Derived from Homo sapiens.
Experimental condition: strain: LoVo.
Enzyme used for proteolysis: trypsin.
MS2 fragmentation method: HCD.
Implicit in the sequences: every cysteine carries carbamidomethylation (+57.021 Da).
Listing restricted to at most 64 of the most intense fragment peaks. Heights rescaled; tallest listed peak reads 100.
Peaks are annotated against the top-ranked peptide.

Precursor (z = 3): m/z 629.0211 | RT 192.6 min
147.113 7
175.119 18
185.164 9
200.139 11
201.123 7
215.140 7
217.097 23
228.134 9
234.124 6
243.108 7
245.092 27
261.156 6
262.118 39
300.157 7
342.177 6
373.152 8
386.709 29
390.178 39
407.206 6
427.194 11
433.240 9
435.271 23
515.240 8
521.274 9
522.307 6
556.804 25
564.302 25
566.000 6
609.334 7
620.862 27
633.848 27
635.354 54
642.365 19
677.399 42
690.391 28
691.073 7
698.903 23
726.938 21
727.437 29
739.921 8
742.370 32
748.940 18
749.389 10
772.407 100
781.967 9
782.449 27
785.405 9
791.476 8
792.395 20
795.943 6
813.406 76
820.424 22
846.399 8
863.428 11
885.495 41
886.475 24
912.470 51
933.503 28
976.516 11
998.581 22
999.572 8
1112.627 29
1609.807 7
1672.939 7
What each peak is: y1 (175.119) | QV-CO internal (200.139) | QV internal (228.134) | a2 (234.124) | NQ internal (243.108) | b2-NH3 (245.092) | b2 (262.118) | NQV internal (342.177) | b3-NH3 (373.152) | y6^2 (386.709) | b3 (390.178) | y3 (435.271) | y9^2 (556.804) | y10-NH3^2 (633.848) | y5 (635.354) | y10^2 (642.365) | y11-NH3^2 (690.391) | y11^2 (698.903) | y12-NH3^2 (739.921) | y6 (772.407) | y7 (885.495) | y8 (998.581) | y9 (1112.627)
Likeliest peptide: FNQVLK(+43.01)NLLHAEFLR, strong; or (+43.01)-FNQVLKNLLHAEFLR, very weak
Modified residues: carbamylation on K6
Formula: C87H137N25O22
Precursor mass error: +2.4 ppm
Share of listed intensity explained: 47%
Cleavages seen: 11 of 14
Precursor neutral mass: 1884.041 Da
Residues whose order the peaks leave open: F1-N2, A11-E12, F13-L14